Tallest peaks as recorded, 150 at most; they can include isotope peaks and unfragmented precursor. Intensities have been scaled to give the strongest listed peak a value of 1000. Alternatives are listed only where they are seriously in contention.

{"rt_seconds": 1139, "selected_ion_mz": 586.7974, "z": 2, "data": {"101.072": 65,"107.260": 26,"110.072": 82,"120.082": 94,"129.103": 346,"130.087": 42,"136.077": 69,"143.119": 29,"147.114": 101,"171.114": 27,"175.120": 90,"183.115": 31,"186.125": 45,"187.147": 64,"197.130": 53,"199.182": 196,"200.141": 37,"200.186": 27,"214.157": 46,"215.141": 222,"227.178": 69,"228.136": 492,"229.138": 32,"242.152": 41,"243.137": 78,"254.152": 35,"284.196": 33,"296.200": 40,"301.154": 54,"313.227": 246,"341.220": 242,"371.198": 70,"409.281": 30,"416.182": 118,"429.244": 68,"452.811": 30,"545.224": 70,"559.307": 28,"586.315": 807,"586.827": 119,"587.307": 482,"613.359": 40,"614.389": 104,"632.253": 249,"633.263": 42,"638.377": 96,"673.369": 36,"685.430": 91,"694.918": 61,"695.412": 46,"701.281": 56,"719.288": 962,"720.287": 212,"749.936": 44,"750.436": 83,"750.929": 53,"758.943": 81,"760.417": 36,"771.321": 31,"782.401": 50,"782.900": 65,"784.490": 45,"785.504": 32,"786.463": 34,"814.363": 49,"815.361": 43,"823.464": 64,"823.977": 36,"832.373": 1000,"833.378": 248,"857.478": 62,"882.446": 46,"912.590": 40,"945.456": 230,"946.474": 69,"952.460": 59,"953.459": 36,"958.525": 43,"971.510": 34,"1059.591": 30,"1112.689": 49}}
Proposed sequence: GGLILSSEDN[Ammonia-loss]GK
Confidence: moderate
Assignments: 147.114 -> y1, 301.154 -> y3, 416.182 -> y4, 545.224 -> y5, 632.253 -> y6, 719.288 -> y7, 832.373 -> y8, 945.456 -> y9, 228.136 -> b3, 341.220 -> b4, 129.103 -> y1-H2O, 130.087 -> y1-NH3, 186.125 -> y2-H2O, 701.281 -> y7-H2O, 814.363 -> y8-H2O, 200.141 -> a3, 313.227 -> a4, 143.119 -> internal GL-CO, 171.114 -> internal GL, 199.182 -> internal LI-CO, 227.178 -> internal LI, 284.196 -> internal GLI, 200.186 -> internal LI-CO iso1, 229.138 -> b3 iso1, 720.287 -> y7 iso1, 815.361 -> y8-H2O iso1, 833.378 -> y8 iso1

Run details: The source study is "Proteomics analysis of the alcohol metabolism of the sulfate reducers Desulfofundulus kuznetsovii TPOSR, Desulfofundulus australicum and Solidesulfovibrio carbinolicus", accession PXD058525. Conditions of this sample: material: cells; genotype: wild type; treatment: electron donor: ethanol; dose: 20 mM; medium: sulfate basal medium with cobalt and vitamin B12; time: mid-exponential phase. The peptides come from proteins digested with trypsin. The fragmentation method was HCD, and the measurements were made on Orbitrap Exploris 480.